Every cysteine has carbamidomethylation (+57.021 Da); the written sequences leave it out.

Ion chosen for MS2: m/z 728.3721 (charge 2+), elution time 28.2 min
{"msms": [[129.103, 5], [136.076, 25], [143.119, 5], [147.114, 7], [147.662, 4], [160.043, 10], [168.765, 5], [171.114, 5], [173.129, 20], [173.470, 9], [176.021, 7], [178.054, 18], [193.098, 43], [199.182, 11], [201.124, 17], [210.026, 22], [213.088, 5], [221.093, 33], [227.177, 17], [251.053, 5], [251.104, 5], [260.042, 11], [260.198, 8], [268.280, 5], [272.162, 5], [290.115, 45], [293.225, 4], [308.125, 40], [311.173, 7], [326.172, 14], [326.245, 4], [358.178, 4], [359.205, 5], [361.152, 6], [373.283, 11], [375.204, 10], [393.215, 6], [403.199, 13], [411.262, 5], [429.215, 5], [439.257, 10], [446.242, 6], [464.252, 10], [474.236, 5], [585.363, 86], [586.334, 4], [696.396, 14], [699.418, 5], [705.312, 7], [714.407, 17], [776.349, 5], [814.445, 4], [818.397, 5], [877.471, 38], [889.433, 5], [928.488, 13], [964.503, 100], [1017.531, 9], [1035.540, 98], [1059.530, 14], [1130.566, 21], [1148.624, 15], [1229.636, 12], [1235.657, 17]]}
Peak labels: [(964.503, "y8"), (1035.540, "y9"), (585.363, "y5"), (290.115, "b3-H2O"), (193.098, "a2"), (308.125, "b3"), (877.471, "y7"), (221.093, "b2"), (136.076, "immonium Y"), (173.129, "int(SL-CO)"), (1235.657, "y11"), (714.407, "y6"), (201.124, "int(SL)"), (1148.624, "y10"), (326.172, "int(PDL)"), (696.396, "y6-H2O"), (403.199, "b4-H2O"), (373.283, "y3"), (439.257, "int(PDLL)"), (1017.531, "y9-H2O"), (260.198, "y2"), (147.114, "y1"), (272.162, "int(SLA)"), (251.104, "int(YS)"), (129.103, "y1-H2O"), (474.236, "b5-H2O"), (213.088, "int(PD)")]
Ranked matches: {"GYSLASYEPDLLK": 0.99}
Modified residues: none | Molecular formula: C67H102N14O22 | Monoisotopic mass: 1454.7293 Da | From protein: Putative Na(+)-translocating NADH-quinone reductase subunit F (NqrF, Q1Q254) | Position in protein: 224-236 | Organism: Kuenenia stuttgartiensis | Residues the ladder does not order: G1-Y2, P9-D10
Probably co-isolated: ILVAMNDLNLSPR (2+), giving b2 227.177, b3 326.245, y3 359.205, y5 586.334, y6 699.418, y7 814.445, y8 928.488, y9 1059.530, y10 1130.566, y11 1229.636

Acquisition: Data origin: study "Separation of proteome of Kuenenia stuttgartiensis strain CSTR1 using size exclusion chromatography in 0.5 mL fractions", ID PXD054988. Source organism: Candidatus Kuenenia stuttgartensis. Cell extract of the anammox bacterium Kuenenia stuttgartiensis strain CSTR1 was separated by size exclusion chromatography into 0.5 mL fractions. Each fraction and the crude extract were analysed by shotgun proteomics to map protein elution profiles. Recorded for this sample: run type: fraction series; strain: CSTR1; material: cell extract; extract: size exclusion fraction F4 (0.5 mL); fraction: F4. Cleavage enzyme: trypsin. Spectra from Orbitrap Fusion, fragmentation method HCD.